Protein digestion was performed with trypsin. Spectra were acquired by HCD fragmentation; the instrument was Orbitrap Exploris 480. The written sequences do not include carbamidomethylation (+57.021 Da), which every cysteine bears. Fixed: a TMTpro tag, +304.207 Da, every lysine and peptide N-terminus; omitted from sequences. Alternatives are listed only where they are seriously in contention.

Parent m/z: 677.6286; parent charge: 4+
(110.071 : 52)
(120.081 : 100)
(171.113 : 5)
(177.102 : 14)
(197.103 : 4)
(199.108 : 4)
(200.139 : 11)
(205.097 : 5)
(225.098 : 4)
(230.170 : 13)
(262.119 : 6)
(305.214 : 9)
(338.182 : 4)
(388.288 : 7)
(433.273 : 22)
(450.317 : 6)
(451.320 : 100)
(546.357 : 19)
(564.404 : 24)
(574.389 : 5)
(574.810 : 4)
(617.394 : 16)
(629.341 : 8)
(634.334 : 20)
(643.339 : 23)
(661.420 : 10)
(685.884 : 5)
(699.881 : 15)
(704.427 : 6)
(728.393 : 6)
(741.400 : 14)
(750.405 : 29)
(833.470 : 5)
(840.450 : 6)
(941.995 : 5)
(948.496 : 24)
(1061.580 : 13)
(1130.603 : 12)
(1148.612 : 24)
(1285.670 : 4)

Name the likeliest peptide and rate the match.
QLASEDISHITPTQGFNIK (prob. 99%)

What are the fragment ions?
451.320 [y1], 564.404 [y2], 433.273 [b1], 546.357 [b2], 617.394 [b3], 704.427 [b4], 833.470 [b5], 948.496 [b6], 1061.580 [b7], 1148.612 [b8], 1285.670 [b9], 643.339 [b9(2+)], 699.881 [b10(2+)], 750.405 [b11(2+)], 941.995 [b15(2+)], 661.420 [y3-17], 1130.603 [b8-18], 634.334 [b9-18(2+)], 741.400 [b11-18(2+)], 840.450 [b13-18(2+)], 171.113 [internal TP-28], 177.102 [internal GF-28], 197.103 [internal SH-28], 199.108 [internal TP], 205.097 [internal GF], 225.098 [internal SH], 262.119 [internal FN], 338.182 [internal ISH], 110.071 [immonium H], 120.081 [immonium F], 305.214 [tag ion]

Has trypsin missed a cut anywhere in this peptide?
Missed cleavages: none.

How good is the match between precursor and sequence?
By calculation the m/z is 677.6282, which means an error of +0.6 ppm.